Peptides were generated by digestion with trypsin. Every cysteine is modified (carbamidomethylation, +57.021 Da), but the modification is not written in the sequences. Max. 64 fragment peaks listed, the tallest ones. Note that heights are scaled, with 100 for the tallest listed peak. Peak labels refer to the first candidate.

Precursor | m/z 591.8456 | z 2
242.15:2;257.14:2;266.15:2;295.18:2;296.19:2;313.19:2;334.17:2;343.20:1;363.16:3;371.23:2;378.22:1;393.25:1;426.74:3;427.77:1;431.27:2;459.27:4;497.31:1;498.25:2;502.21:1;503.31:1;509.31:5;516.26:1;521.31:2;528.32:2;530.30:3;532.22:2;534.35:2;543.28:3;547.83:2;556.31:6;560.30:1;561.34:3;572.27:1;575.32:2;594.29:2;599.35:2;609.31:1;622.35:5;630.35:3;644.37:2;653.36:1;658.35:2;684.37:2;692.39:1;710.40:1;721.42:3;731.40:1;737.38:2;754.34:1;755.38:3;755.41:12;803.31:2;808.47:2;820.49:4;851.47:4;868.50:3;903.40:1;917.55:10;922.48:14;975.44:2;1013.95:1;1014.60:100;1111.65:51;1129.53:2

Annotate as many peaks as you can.
622.35	y5+
721.42	y6+ +V
820.49	y7+ +V
917.55	y8+ +P
1014.60	y9+ +P
1111.65	y10+ +P
556.31	y10++
266.15	b3+ +APP
561.34	b6+ +PVV
371.23	y3-NH3+
547.83	y10-NH3++
242.15	int QL
296.19	int PVV
313.19	int AQL
334.17	int VYA
363.16	int YAQ
393.25	int PPVV
530.30	int PVVYA
653.36	int PPPVVY
658.35	int PVVYAQ

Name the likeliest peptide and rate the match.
{"APPPVVYAQLK": 0.99}

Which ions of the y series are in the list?
y5, y6, y7, y8, y9 and y10.

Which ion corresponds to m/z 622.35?
The annotation at m/z 622.35 is y5+, which stands for the last 5 residues (YAQLK), charge 1+.